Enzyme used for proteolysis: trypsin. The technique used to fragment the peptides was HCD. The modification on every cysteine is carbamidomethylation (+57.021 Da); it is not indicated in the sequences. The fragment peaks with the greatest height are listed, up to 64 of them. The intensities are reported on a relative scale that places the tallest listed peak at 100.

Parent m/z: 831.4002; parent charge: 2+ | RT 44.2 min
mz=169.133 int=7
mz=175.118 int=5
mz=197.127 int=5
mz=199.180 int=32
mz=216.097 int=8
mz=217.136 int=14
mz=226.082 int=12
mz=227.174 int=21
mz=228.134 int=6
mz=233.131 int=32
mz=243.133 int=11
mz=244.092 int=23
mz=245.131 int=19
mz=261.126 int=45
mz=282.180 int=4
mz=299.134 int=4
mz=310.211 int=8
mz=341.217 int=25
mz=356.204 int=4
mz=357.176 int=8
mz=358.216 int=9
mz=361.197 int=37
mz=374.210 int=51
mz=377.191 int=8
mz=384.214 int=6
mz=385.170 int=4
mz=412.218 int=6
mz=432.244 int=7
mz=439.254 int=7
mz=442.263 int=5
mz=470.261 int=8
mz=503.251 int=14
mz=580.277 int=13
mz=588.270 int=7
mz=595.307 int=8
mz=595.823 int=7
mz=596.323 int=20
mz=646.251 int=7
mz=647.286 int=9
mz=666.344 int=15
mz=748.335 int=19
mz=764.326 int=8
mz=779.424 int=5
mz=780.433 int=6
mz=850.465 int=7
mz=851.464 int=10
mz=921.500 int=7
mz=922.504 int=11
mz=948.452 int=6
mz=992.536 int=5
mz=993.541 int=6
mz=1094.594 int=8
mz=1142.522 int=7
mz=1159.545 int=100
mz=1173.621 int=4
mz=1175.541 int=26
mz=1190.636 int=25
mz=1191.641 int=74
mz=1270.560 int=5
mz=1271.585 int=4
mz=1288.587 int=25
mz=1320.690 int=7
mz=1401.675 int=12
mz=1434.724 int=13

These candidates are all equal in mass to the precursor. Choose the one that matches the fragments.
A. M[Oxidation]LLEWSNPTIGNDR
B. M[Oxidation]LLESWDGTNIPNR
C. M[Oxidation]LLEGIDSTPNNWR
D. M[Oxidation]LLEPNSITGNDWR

D (M[Oxidation]LLEPNSITGNDWR).

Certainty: 99%
Marked peaks:
1159.545 y10
374.210 b3
261.126 b2
361.197 y2
199.180 int. LL-CO
233.131 a2
1288.587 y11
227.174 int. LL
748.335 y6
503.251 b4
580.277 y10 2+
1401.675 y12
243.133 int. LE
647.286 y5
310.211 b3-CH4SO
850.465 b8-CH4SO
439.254 b4-CH4SO
1142.522 y10-NH3
412.218 int. PNSI
948.452 y8
197.127 b2-CH4SO
175.118 y1
299.134 int. PNS